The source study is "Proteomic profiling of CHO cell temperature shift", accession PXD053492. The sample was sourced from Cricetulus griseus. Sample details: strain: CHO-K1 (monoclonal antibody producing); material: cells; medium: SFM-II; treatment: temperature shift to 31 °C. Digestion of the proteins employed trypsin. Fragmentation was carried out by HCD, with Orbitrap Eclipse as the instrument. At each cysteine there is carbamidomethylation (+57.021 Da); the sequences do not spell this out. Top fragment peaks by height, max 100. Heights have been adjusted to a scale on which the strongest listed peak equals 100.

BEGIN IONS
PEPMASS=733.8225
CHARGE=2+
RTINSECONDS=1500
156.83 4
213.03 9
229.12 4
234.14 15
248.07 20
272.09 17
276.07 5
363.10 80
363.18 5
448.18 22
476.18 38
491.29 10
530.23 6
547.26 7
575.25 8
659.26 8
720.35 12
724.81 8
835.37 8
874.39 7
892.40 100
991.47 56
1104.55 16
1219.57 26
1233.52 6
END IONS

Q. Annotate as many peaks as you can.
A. {"y2 +SK": 234.14, "y3 +E": 363.18, "y4 +K": 491.29, "y6 +ND": 720.35, "y7 +D": 835.37, "y8 +G": 892.40, "y9 +V": 991.47, "y10 +L": 1104.55, "y11 +D": 1219.57, "b2 +SC": 248.07, "b3 +D": 363.10, "b4 +L": 476.18, "b5 +V": 575.25, "b11": 1233.52, "y8-H2O": 874.39, "a4": 448.18, "a5": 547.26, "p-H2O++": 724.81, "internal DL": 229.12, "internal CD": 276.07}

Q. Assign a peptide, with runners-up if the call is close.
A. SCDLVGDNDKESK - confident

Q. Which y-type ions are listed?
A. y2, y3, y4, y6, y7, y8, y9, y10 and y11.

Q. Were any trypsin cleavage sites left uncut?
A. 1 skipped, after K10.

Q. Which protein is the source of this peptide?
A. Cation-dependent mannose-6-phosphate receptor (M6pr, A0A8C2MCD2), residues 32 to 44.